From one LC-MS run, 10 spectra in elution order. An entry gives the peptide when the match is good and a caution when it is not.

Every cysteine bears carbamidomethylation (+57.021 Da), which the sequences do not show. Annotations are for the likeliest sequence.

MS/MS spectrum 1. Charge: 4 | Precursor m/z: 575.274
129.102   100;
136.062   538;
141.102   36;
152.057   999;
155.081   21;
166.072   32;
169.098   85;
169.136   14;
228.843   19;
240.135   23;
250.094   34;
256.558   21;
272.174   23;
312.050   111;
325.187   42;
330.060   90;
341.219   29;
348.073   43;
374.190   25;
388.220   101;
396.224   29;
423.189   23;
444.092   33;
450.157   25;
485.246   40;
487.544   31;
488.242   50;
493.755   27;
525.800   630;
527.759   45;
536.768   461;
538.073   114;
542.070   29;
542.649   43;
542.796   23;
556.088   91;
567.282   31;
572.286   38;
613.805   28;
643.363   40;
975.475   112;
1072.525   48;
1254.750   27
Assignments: y4 = 388.220, y10 = 975.475, y10++ = 488.242, y11 = 1072.525, y11++ = 536.768, y12++ = 572.286, b2 = 169.098, b4 = 396.224, y1-H2O = 129.102, y11-H2O++ = 527.759, a2 = 141.102, internal PAA = 240.135, internal PVQ = 325.187
ID: APVQPQQS[+79.9663]PAAAPGGTDEKPSGK (90%)
Calculated monoisotopic mass: 2297.0689 Da
Protein match: 26S proteasome non-ATPase regulatory subunit 2 (PSMD2, Q13200)
Observed mass: 2297.067 Da

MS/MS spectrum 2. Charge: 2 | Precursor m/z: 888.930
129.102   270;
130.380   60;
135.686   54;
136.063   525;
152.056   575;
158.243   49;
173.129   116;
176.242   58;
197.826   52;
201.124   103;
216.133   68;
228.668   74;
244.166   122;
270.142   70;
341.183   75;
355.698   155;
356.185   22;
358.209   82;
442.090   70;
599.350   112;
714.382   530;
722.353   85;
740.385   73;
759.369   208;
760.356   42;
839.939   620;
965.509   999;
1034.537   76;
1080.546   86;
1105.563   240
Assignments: y2 = 244.166, y3 = 358.209, y5 = 599.350, y6 = 714.382, y9 = 965.509, b2 = 201.124, y1-H2O = 129.102, y10-H3PO4 = 1034.537, y11-H3PO4 = 1105.563, b3-H2O = 270.142, b4-H2O = 341.183, a2 = 173.129, precursor-H3PO4++ = 839.939, internal SK = 216.133
ID: SISASKAS[+79.9663]PPGDLQNPK (95%)
Calculated monoisotopic mass: 1775.8455 Da
Protein match: DNA fragmentation factor subunit alpha (DFFA, O00273)
Observed mass: 1775.845 Da

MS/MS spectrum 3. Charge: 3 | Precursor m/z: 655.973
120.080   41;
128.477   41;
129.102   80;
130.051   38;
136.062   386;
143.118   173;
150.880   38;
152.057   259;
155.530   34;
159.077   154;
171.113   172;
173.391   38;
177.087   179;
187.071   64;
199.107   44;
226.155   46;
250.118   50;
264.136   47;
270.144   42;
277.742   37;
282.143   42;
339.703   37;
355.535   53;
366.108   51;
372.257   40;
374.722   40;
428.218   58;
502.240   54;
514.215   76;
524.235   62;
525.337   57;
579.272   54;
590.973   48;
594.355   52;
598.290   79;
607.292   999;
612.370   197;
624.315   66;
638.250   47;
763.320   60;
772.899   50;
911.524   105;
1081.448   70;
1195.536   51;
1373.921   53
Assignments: y2 = 177.087, b2 = 226.155, b5 = 525.337, b6 = 612.370, b9 = 911.524, y2-H2O = 159.077, b6-H2O = 594.355
ID: KPVTVSPTTPTS[+79.9663]PTEGEAS (70%); or KPVTVSPTTPT[+79.9663]SPTEGEAS (10%)
These differ only in where the modification sits.
Observed mass: 1964.897 Da

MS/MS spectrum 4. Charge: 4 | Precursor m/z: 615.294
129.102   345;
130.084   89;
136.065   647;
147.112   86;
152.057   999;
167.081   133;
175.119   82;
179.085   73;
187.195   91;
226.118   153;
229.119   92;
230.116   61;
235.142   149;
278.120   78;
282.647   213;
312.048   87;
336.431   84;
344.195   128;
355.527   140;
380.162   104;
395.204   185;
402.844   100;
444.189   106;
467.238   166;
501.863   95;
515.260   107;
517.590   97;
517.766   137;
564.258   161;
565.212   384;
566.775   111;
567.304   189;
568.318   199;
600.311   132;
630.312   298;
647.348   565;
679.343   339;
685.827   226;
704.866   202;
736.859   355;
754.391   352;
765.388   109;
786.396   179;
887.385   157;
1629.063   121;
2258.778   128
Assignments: y1 = 175.119, y10++ = 600.311, y12++ = 679.343, y13++ = 736.859, y14++ = 786.396, b5 = 565.212, b7++ = 380.162, b8 = 887.385, b8++ = 444.189, y12-CH4SO++ = 647.348, y14-CH4SO++ = 754.391, b5-H3PO4 = 467.238, b6-H3PO4++ = 282.647, b8-H3PO4++ = 395.204
ID: SRS[+79.9663]PGPPQVDGTPTM[+15.9949]SLERPPR (65%); or S[+79.9663]RSPGPPQVDGTPTM[+15.9949]SLERPPR (25%)
These differ only in where the modification sits.
Protein match: Phosphoinositide 3-kinase adapter protein 1 (PIK3AP1, Q6ZUJ8)
Observed mass: 2457.147 Da

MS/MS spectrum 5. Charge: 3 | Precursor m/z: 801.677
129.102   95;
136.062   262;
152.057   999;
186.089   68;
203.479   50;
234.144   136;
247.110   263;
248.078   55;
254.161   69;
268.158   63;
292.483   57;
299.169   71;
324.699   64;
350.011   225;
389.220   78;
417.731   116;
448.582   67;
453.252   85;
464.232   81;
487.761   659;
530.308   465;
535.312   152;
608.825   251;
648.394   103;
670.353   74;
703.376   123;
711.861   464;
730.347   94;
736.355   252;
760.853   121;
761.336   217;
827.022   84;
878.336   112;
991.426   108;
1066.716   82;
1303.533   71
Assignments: y2 = 234.144, y4 = 464.232, b4 = 535.312, b4++ = 268.158, b5 = 648.394, b5++ = 324.699, b6++ = 389.220, b7++ = 417.731, b8++ = 453.252, y1-H2O = 129.102, y8-H3PO4 = 878.336, y9-H3PO4 = 991.426, b9-H3PO4++ = 487.761, b11-H3PO4++ = 608.825
ID: RQLHLEGAS[+79.9663]LELS[+79.9663]DDDTESK (90%); or RQLHLEGAS[+79.9663]LELSDDDT[+79.9663]ESK (5%)
These differ only in where the modification sits.
Calculated monoisotopic mass: 2402.0040 Da
Protein match: Myosin-10 (MYH10, P35580)
Observed mass: 2402.009 Da

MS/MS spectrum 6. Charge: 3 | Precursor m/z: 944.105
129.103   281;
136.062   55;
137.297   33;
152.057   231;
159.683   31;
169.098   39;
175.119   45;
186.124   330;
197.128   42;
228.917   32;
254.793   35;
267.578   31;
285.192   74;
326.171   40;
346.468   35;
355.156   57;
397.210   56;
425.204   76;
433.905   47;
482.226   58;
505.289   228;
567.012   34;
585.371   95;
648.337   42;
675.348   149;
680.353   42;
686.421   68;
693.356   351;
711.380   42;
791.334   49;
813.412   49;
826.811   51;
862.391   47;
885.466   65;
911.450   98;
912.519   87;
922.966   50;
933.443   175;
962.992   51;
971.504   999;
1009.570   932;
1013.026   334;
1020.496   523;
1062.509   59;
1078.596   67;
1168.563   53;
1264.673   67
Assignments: y1 = 175.119, y5 = 585.371, y6 = 686.421, y8 = 912.519, y9 = 1009.570, y9++ = 505.289, y19++ = 1020.496, b4 = 425.204, b5 = 482.226, b7 = 791.334, y3-H2O++ = 186.124, y10-H3PO4 = 1078.596, y13-H3PO4++ = 680.353, y19-H3PO4++ = 971.504, b7-H3PO4 = 693.356, b17-H3PO4++ = 862.391, a4 = 397.210, precursor-H3PO4+++ = 911.450, internal PV = 197.128, internal VGK = 285.192
ID: [-17.0265]-QDVVGKT[+79.9663]PPSTTVGSHS[+79.9663]PPETPVLTR (80%); or [-17.0265]-QDVVGKT[+79.9663]PPSTTVGS[+79.9663]HSPPETPVLTR (5%)
These differ only in where the modification sits.
Protein match: MYND-type zinc finger-containing chromatin reader ZMYND8 (ZMYND8, Q9ULU4)
Observed mass: 2829.293 Da

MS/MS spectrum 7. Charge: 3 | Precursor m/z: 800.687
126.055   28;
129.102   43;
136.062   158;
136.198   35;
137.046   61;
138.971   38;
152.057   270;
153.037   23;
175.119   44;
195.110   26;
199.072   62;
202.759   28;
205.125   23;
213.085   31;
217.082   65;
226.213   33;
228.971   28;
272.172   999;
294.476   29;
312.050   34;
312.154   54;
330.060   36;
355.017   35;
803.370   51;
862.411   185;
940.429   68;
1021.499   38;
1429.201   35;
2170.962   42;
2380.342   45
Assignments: y1 = 175.119, y2 = 272.172, y7 = 803.370, y8 = 940.429, b2 = 217.082, b2-H2O = 199.072, b3-H2O = 312.154, internal DP = 213.085
ID: ESLGGTETEY[+79.9663]SLLHMPSTDPR (30%); or ESLGGTETEYS[+79.9663]LLHMPSTDPR (25%); or ESLGGT[+79.9663]ETEYSLLHMPSTDPR (15%); or ESLGGTET[+79.9663]EYSLLHMPSTDPR (10%)
These differ only in where the modification sits.
Protein match: Germinal center-associated signaling and motility protein (GCSAM, Q8N6F7)
Observed mass: 2399.039 Da

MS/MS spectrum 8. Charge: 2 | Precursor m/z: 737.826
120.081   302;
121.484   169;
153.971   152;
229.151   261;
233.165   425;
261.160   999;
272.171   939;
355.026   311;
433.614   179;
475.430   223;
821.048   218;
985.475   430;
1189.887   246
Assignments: y2 = 272.171, b2 = 261.160, y9-H3PO4 = 985.475, a2 = 233.165, imm F = 120.081
ID: FLMPEAYPSS[+79.9663]PR (80%); or FLMPEAYPS[+79.9663]SPR (5%)
These differ only in where the modification sits.
Protein match: Signal-induced proliferation-associated 1-like protein 1 (SIPA1L1, O43166)
Observed mass: 1473.637 Da

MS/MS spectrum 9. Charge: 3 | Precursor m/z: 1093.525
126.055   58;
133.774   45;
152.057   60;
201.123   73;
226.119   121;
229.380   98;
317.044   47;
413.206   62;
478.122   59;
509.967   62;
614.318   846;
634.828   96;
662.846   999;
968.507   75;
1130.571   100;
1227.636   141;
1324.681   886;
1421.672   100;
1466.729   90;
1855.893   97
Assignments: y10 = 1130.571, y11 = 1227.636, y11++ = 614.318, y12 = 1324.681, y12++ = 662.846, b2 = 201.123, b4-H2O = 413.206, internal QP = 226.119
ID: SLTEISTDFDRSS[+79.9663]PPLQPPPVNSLTTENR (30%); or SLTEISTDFDRS[+79.9663]SPPLQPPPVNSLTTENR (10%); or SLTEIS[+79.9663]TDFDRSSPPLQPPPVNSLTTENR (10%)
These differ only in where the modification sits.
Observed mass: 3277.553 Da

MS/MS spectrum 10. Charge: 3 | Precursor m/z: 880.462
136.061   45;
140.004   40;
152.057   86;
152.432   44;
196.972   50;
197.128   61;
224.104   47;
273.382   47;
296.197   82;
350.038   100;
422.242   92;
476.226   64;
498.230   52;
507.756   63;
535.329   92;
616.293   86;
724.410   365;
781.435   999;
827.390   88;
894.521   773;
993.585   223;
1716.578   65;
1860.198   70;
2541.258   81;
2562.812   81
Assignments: y7 = 724.410, y8 = 781.435, y9 = 894.521, y10 = 993.585, b10++ = 507.756, internal PV = 197.128, internal PVV = 296.197
ID: AT[+79.9663]PTKAPAPVVLGS[+79.9663]PVVLGPPVGQAR (45%); or ATPT[+79.9663]KAPAPVVLGS[+79.9663]PVVLGPPVGQAR (10%)
These differ only in where the modification sits.
Observed mass: 2638.364 Da

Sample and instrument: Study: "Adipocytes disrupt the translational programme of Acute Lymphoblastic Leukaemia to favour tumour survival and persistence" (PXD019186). The sample under study is from Homo sapiens. The study asks how bone marrow adipocytes change the signalling of acute lymphoblastic leukaemia cells. Nalm-6 cells were co-cultured with 3T3-L1 adipocytes or pre-adipocytes for 24 or 72 h, then profiled by label-free phosphoproteomics. There were two biological replicates per condition, each injected twice. Sample conditions: strain: Nalm-6; material: leukaemia cells isolated from co-culture; health: acute lymphoblastic leukaemia; medium: RPMI 1640 with 10% FBS; extract: phosphopeptides (TiO2 enrichment). Cleavage enzyme: trypsin. MS/MS acquired on Q Exactive.